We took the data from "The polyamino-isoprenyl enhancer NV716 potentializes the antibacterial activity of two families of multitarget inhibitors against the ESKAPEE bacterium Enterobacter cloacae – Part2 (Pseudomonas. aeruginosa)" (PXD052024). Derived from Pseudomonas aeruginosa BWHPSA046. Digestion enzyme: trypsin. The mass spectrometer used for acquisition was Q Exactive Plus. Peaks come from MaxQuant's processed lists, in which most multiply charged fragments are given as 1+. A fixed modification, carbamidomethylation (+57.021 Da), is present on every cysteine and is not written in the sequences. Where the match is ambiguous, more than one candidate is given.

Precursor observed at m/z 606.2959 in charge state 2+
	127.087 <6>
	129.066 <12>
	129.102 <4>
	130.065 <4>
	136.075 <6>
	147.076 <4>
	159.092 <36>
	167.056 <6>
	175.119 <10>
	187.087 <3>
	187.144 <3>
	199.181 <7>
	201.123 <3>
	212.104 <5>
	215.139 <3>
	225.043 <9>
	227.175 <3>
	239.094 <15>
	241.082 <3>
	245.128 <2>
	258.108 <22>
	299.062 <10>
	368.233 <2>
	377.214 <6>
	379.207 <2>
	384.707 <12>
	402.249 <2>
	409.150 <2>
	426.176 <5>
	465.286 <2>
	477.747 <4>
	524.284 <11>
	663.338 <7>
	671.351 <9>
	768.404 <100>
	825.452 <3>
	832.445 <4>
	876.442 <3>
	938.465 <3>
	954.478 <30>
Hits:
#1 EQWPFFTTR [99%]
Modified residues: none
Molecular formula: C58H78N14O15
Monoisotopic mass: 1210.5771 Da
Precursor error: +0.1 ppm
Bond coverage: 6 of 8
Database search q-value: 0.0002
Protein match: Phosphoenolpyruvate carboxylase (ppc, Q9HXV3)
Taxon: Pseudomonas aeruginosa
Observed mass: 1210.577 Da
Peaks accounted for: y6 (768.404); imm W (159.092); y7 (954.478); b2 (258.108); y6^2+ (384.707); y4 (524.284); y1 (175.119); y5 (671.351); y3 (377.214); b3-H2O (426.176); y7^2+ (477.747); b2-NH3 (241.082); internal PF (245.128)